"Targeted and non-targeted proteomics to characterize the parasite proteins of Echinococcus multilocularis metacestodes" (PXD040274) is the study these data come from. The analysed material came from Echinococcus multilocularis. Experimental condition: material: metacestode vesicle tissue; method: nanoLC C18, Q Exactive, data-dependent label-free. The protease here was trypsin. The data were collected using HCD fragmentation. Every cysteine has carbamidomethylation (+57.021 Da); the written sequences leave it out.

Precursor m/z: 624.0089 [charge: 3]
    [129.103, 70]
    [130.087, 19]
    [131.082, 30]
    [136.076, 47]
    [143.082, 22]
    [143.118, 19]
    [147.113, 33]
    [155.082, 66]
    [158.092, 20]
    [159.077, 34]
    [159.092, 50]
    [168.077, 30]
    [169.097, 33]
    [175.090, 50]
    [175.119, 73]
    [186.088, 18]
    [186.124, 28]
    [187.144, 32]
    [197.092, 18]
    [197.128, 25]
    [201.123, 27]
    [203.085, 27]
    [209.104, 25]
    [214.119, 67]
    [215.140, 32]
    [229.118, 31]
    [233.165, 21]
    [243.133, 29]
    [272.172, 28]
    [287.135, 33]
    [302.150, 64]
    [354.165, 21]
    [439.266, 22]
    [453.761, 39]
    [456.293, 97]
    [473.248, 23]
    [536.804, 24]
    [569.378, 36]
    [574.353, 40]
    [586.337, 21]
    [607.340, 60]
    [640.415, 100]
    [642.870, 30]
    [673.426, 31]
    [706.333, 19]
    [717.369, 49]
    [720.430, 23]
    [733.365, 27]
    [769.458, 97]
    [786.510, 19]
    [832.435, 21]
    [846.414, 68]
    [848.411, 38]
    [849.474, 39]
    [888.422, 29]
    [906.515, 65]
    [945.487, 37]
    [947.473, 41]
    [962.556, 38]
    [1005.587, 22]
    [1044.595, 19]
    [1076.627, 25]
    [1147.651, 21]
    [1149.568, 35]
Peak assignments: {"175.119": "y1 +R", "456.293": "y4 +PAI", "569.378": "y5 +L", "640.415": "y6 +A", "769.458": "y7 +E", "906.515": "y8 +H", "453.761": "y8^2+", "1005.587": "y9 +V", "1076.627": "y10 +A", "1147.651": "y11 +A", "642.870": "y12^2+ +H", "186.088": "b2 +QG", "439.266": "y4-NH3", "168.077": "b2-H2O", "706.333": "b6-NH3", "848.411": "b8-NH3", "947.473": "b9-NH3", "158.092": "a2", "159.092": "immonium W"}
Candidate peptides:
- QGWTLHAAVHEALPAIR | 99%
Intensity explained: 35%
Bond coverage: 11 of 16
Residues the ladder does not order: Q1-G2, W3-L5, P14-I16